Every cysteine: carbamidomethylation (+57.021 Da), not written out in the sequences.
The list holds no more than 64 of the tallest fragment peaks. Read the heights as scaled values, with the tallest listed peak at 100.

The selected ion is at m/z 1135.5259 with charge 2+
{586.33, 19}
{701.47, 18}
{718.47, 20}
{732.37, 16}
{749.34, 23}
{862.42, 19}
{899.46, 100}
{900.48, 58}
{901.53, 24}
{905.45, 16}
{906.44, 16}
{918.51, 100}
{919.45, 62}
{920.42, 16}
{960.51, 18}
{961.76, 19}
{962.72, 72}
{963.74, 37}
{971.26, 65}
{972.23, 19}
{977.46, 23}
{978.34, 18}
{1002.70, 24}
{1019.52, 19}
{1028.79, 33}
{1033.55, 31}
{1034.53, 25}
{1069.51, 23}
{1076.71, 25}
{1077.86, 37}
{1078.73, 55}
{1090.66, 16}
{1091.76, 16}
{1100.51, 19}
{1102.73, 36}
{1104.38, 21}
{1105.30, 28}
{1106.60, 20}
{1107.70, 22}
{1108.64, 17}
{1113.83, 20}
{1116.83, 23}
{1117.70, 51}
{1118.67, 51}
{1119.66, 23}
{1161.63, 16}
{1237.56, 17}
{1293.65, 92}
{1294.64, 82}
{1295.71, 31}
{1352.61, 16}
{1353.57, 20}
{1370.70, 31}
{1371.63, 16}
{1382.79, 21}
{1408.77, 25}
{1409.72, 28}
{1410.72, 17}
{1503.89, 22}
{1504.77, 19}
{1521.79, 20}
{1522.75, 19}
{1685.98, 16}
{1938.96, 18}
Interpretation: DVDQQYLDFLDSLRNDDAK [secure]
Monoisotopic mass: 2269.0499 Da | Matched intensity: 43% | Cleavages seen: 10 of 18 | Measured neutral mass: 2269.037 Da | Order not shown by the fragments: F9-L10, S12-L13, R14-K19
Peak annotations:
  718.47 y6
  918.51 y8
  1033.55 y9
  1293.65 y11
  1408.77 y12
  1521.79 y13
  971.26 y16(2+)
  1028.79 y17(2+)
  1077.86 y18(2+)
  586.33 b5
  749.34 b6
  862.42 b7
  977.46 b8
  1237.56 b10
  1352.61 b11
  732.37 b6-NH3
  960.51 b8-NH3
  1106.60 b9-H2O
  919.45 y8+i
  978.34 b8+i
  1034.53 y9+i
  1294.64 y11+i
  1409.72 y12+i
  1522.75 y13+i

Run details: Enzymatic digestion was performed using trypsin. These spectra were measured on LTQ Orbitrap Velos. Expect fragment mass errors of up to 0.5 m/z.